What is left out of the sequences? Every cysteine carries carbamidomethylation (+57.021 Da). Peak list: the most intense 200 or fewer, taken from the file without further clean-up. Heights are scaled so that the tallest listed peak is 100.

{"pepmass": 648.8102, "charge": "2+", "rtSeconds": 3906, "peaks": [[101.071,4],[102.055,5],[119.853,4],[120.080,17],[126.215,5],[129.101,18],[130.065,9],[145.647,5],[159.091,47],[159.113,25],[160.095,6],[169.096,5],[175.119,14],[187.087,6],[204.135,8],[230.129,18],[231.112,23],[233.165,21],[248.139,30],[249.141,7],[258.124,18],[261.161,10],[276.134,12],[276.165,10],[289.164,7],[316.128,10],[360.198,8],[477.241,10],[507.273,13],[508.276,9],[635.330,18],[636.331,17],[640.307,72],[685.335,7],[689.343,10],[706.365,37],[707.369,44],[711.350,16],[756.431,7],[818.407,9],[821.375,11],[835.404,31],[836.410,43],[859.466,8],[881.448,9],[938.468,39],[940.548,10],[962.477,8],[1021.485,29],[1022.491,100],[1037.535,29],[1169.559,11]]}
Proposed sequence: QFWEAQFANR (confident)
Formula: C60H81N17O16; Share of listed intensity explained: 42%; Bond coverage: 8 of 9; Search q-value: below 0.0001; Taxon: Toxoplasma gondii; Precursor neutral mass: 1295.606 Da
Fragment assignments: 175.12 y1, 289.16 y2, 360.20 y3, 507.27 y4, 635.33 y5, 706.37 y6, 835.40 y7, 1021.49 y8, 276.13 b2, 689.34 y6-NH3, 258.12 b2-H2O, 101.07 a1, 248.14 a2, 640.31 precursor-NH3++, 316.13 internal-WE, 102.06 imm(E), 120.08 imm(F), 159.09 imm(W), 160.10 imm(W) iso1, 249.14 a2 iso1, 508.28 y4 iso1
Probably mixed in: LFVGGLAYNTSR/2 at m/z 649.35, with 261.16 b2, 477.24 y4, 881.45 y8, 938.47 y9, 1037.54 y10

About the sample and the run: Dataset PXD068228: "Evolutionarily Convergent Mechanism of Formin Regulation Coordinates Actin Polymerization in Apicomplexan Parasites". Sample: Toxoplasma gondii ME49. The sample: strain: ME49; extract: in-gel tryptic digest. The sample was digested using trypsin. Spectrometer: Orbitrap Eclipse.